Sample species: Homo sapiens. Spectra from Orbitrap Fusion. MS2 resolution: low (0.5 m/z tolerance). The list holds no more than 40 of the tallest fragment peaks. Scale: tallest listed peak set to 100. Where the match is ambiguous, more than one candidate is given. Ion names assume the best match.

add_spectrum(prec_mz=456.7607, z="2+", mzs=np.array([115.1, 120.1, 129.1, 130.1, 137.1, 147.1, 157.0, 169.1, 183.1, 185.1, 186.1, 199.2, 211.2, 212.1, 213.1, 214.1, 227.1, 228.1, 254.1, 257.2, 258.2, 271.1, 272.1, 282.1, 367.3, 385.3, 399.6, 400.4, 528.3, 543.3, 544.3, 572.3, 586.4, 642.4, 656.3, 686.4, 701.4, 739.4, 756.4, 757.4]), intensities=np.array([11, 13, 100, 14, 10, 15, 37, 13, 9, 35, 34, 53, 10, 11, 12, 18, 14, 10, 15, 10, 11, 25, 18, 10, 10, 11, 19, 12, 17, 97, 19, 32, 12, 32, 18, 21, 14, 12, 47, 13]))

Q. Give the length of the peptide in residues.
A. The peptide has 9 residues.

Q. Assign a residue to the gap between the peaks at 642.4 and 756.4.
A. The interval measures 114.0 and matches asparagine (N), residue mass 114.0.

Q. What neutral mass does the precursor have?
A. Multiplying (m/z − 1.00728) by 2 gives a neutral mass of 911.507 Da.

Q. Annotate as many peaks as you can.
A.
185.1 → y1
272.1 → y2
385.3 → y3
543.3 → y5
642.4 → y6
756.4 → y7
157.0 → b2
271.1 → b3
528.3 → b6
367.3 → y3-H2O
254.1 → b3-NH3
129.1 → a2
544.3 → y5 iso1
757.4 → y7 iso1

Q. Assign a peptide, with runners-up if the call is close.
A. GVNVSALSR[+10.0083] (99%)

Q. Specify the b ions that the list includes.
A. b2, b3 and b6.